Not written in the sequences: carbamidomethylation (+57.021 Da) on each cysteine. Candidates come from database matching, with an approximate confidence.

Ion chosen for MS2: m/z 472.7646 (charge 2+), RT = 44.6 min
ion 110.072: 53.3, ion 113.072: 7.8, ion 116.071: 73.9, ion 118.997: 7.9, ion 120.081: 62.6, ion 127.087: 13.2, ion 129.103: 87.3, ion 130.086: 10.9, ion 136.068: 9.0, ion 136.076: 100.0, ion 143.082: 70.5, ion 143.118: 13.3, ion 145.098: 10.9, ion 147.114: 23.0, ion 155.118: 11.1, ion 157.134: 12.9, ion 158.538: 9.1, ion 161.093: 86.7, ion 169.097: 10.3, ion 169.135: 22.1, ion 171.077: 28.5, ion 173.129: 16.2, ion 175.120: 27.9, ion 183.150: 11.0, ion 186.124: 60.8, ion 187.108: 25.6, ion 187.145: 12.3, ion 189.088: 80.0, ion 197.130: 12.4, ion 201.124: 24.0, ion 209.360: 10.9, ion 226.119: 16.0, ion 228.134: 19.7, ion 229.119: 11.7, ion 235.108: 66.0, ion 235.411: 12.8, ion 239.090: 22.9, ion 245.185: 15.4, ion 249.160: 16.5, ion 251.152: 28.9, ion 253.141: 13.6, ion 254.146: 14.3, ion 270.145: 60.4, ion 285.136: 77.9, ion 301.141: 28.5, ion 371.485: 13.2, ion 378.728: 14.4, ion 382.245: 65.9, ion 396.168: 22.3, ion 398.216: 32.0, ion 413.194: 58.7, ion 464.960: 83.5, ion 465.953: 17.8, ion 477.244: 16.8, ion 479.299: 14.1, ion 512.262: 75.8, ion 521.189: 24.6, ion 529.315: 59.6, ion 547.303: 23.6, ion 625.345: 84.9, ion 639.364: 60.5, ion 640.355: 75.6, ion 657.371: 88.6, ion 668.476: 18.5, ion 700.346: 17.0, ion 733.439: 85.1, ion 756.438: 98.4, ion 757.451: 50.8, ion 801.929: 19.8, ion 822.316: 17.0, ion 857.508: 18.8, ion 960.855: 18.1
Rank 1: STVQFHIL
Posterior probability: 0.99
Precursor error: +2.0 ppm | Explained intensity: 38% | From protein: RING finger and CHY zinc finger domain-containing protein 1 (RCHY1, Q96PM5) | Organism: Homo sapiens | Observed mass: 943.515 Da
Ions assigned:
- y6, 756.44
- y5, 657.37
- a2, 161.09
- b2, 189.09
- int VQFH, 512.26
- y5-NH3, 640.36
- y3, 382.25
- imm F, 120.08
- b3-H2O, 270.15
- y4, 529.32
- int QFH, 413.19
- imm H, 110.07
- b7-H2O++, 398.22
- b2-H2O, 171.08
- b6, 700.35
- y2, 245.19
- y6++, 378.73

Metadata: The analysed material came from Homo sapiens. The fragments were produced by HCD.